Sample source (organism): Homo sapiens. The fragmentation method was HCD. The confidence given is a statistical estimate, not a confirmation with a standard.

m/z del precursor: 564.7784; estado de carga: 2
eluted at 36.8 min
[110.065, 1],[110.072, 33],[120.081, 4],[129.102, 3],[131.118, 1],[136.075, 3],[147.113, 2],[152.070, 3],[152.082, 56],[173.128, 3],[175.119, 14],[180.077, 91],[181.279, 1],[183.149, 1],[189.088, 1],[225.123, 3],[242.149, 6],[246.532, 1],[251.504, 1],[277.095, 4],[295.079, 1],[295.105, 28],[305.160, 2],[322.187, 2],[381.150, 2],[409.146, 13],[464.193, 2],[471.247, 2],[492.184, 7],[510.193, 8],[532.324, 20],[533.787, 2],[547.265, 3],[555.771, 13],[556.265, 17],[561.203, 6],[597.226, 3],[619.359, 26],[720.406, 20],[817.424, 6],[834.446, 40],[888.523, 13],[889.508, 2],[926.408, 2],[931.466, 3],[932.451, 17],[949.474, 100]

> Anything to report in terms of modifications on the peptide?
Yes; acetylation on the N-terminus.

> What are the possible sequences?
[Acetyl]-HDNTSPLFR
ID confidence: 99%

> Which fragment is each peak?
{"175.119": "y1 +R", "322.187": "y2 +F", "532.324": "y4 +PL", "619.359": "y5 +S", "720.406": "y6 +T", "834.446": "y7 +N", "949.474": "y8 +D", "180.077": "b1 +[Acetyl]-H", "295.105": "b2 +D", "409.146": "b3 +N", "510.193": "b4 +T", "597.226": "b5 +S", "305.160": "y2-NH3", "817.424": "y7-NH3", "931.466": "y8-H2O", "932.451": "y8-NH3", "277.095": "b2-H2O", "492.184": "b4-H2O", "152.082": "a1", "381.150": "a3", "555.771": "precursor-H2O++", "556.265": "precursor-NH3++", "189.088": "TS internal", "110.072": "imm H", "120.081": "imm F"}

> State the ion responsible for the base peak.
m/z 949.474 is identified as y8, representing the last 8 residues (DNTSPLFR), charge 1+.

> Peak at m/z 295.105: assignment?
m/z 295.105 is b2: the first 2 residues (HD), charge 1+.

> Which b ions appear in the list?
b1, b2, b3, b4 and b5.